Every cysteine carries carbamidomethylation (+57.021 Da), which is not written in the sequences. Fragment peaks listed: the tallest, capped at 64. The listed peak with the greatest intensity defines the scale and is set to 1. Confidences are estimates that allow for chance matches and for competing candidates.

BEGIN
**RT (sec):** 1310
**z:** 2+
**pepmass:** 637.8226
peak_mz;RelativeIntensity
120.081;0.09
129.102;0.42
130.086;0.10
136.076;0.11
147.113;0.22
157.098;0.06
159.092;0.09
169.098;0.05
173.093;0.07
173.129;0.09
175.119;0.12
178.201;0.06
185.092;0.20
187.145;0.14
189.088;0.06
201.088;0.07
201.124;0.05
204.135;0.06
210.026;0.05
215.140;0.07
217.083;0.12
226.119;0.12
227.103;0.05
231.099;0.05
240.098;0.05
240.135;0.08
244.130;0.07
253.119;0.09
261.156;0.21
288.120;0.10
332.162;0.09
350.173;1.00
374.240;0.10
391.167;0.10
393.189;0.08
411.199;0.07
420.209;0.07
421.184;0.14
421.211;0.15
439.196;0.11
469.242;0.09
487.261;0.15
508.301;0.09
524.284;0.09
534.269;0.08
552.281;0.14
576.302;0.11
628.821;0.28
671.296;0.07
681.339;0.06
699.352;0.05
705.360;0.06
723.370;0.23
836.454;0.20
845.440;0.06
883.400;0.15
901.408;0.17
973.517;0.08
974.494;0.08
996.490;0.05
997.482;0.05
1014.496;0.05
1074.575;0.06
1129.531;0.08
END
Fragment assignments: 147.113 is y1 +K | 261.156 is y2 +N | 374.240 is y3 +L | 576.302 is y5 +SD | 723.370 is y6 +F | 836.454 is y7 +L | 973.517 is y8 +H | 487.261 is y8^2+ | 201.088 is b2 +EA | 439.196 is b4 +TH | 552.281 is b5 +L | 699.352 is b6 +F | 901.408 is b8 +SD | 1014.496 is b9 +L | 129.102 is y1-H2O | 130.086 is y1-NH3 | 244.130 is y2-NH3 | 705.360 is y6-H2O | 421.184 is b4-H2O | 534.269 is b5-H2O | 681.339 is b6-H2O | 883.400 is b8-H2O | 996.490 is b9-H2O | 173.093 is a2 | 411.199 is a4 | 524.284 is a5 | 628.821 is parent-H2O^2+ | 120.081 is F immonium
Putative IDs:
1. EATHLFSDLNK (99%)
Mods: none; Chemical formula: C56H87N15O19; Bond coverage: 8 of 10; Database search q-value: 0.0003; From protein: DNA topoisomerase 2-binding protein 1 (TOPBP1, Q92547); Protein positions: 1433-1443; Species: Homo sapiens; Neutral mass: 1273.631 Da; Order taken from the database: E1-A2, S7-D8

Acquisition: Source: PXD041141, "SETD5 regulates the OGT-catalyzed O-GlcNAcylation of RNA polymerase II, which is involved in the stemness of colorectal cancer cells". Species of origin: Homo sapiens. Anti-FLAG immunoprecipitation of SETD5, SDS-PAGE band excision, in-gel tryptic digestion; nanoLC C18 on an Orbitrap Fusion Lumos with HCD and oxonium-ion-triggered EThcD, data-dependent acquisition. The sample: strain: HEK293T; material: cells, anti-FLAG immunoprecipitate (SETD5 gel band); genotype: Flag-SETD5 and OGT overexpression; treatment: Thiamet-G (OGA inhibitor); extract: anti-FLAG immunoprecipitation, in-gel tryptic digest. Digestion enzyme: trypsin. MS/MS on Orbitrap Fusion Lumos, fragmentation by HCD.